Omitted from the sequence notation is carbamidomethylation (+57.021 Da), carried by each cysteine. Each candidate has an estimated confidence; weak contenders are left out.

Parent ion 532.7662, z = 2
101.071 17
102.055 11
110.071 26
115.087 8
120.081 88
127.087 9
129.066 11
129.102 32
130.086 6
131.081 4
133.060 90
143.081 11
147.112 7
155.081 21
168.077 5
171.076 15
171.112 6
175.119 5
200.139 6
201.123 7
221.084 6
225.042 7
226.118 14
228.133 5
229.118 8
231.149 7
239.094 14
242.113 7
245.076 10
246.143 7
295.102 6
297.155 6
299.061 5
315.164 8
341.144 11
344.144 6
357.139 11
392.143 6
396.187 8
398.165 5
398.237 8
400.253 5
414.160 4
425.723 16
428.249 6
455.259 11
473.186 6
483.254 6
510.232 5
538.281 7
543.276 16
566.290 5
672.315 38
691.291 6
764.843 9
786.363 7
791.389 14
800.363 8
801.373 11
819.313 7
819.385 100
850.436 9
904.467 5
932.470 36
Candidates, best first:
1. KADLDEFIGG, 99%
Modifications: none
Elemental formula: C47H73N11O17
Monoisotopic mass: 1063.5186 Da
Error: -0.7 ppm
Intensity explained: 56%
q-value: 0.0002
Source protein: 2-oxoglutarate dehydrogenase, mitochondrial (bma-ogdh-1, A0A0H5S5J7)
Protein positions: 1020-1029
Explained peaks:
b7 819.385
y2 133.060
imm. F 120.081
b6 672.315
b8 932.470
b5 543.276
a7 791.389
imm. E 102.055
b7-H2O 801.373
internal DE 245.076
b3 315.164
internal DL 229.118
internal DL-CO 201.123
y3 246.143
internal DEF 392.143
internal IG 171.112
b2 200.139
internal DLD 344.144
internal DLDE 473.186
b3-H2O 297.155
b4 428.249
y3-H2O 228.133
a4 400.253

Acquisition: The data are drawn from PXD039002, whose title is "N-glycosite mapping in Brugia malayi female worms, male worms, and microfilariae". Species sampled: Brugia malayi. The protease used was trypsin. Instrument for these spectra: Q Exactive.